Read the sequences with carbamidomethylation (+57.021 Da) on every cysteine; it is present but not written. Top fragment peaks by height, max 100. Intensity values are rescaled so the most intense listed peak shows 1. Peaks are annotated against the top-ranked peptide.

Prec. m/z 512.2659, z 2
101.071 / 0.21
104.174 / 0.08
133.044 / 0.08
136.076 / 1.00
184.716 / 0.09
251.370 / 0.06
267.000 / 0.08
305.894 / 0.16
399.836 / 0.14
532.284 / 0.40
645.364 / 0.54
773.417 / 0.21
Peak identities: 532.28 = y_4 | 645.36 = y_5 +I | 773.42 = y_6 +Q | 101.07 = Q immonium | 136.08 = Y immonium
Leading candidate: YSQIQTQR
ID confidence: 90%
Mods: none; Calculated monoisotopic mass: 1022.5145 Da; Precursor error: +2.7 ppm; Intensity explained: 77%; Bond coverage: 3 of 7; Precursor neutral mass: 1022.517 Da

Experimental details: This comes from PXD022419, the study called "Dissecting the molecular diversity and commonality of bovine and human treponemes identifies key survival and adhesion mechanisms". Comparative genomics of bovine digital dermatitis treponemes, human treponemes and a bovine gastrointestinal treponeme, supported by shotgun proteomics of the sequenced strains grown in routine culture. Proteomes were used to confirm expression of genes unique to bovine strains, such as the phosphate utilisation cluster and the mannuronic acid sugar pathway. Conditions of this sample: organism: Treponema pedis; material: cell pellet. For digestion, trypsin was used. Spectrometer: Q Exactive.